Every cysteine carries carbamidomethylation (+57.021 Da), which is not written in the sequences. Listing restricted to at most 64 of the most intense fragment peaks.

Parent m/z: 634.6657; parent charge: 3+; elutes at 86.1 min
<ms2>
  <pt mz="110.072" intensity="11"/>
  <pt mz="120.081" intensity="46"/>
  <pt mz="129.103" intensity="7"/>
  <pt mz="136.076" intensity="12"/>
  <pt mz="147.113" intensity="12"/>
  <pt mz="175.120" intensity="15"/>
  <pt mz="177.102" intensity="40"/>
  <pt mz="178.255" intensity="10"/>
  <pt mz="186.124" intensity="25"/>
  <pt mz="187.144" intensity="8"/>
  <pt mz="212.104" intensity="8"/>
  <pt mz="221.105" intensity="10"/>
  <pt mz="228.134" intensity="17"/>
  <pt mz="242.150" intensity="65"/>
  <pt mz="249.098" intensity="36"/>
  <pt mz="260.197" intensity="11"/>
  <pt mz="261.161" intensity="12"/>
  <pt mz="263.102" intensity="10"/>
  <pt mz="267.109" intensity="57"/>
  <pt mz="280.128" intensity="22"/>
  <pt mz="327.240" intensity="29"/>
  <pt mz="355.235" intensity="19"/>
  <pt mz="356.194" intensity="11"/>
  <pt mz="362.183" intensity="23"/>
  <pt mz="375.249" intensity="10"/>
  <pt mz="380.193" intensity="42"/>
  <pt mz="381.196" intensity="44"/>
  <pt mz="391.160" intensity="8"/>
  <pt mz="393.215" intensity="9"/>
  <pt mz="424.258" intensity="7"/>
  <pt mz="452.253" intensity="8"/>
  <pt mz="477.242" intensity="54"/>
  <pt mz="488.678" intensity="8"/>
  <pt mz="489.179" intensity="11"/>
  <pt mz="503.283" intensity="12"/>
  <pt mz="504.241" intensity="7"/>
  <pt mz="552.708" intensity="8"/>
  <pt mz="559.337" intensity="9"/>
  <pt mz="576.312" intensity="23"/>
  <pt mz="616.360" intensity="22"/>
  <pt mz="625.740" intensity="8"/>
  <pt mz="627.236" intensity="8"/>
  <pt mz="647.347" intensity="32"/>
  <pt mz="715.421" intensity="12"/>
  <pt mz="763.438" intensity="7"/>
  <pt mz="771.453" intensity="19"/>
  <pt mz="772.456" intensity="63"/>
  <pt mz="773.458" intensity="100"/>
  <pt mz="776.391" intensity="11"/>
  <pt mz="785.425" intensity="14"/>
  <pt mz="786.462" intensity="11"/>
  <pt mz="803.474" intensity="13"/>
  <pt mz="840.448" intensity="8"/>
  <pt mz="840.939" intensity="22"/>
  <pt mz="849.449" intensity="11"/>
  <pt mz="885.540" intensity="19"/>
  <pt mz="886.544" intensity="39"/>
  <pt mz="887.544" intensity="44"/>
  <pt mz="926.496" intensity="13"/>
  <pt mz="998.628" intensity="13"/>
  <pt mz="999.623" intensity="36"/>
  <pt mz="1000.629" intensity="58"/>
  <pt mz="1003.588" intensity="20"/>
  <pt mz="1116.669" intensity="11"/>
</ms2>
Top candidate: GFQDNSHLTVMK[Acetyl]ELLK 60%
Measured neutral mass: 1900.975 Da
Labelled peaks:
147.11 y1
260.20 y2
187.14 y3++
803.47 y6
1003.59 y8
1116.67 y9
785.43 y13++
849.45 y14++
129.10 y1-H2O
840.45 y14-H2O++
840.94 y14-NH3++
177.10 a2
110.07 H immonium
120.08 F immonium

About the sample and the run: The sample is from Moorella thermoacetica ATCC 39073. Digestion of the proteins employed trypsin. Fragmentation by HCD; spectra measured on Orbitrap Fusion Lumos.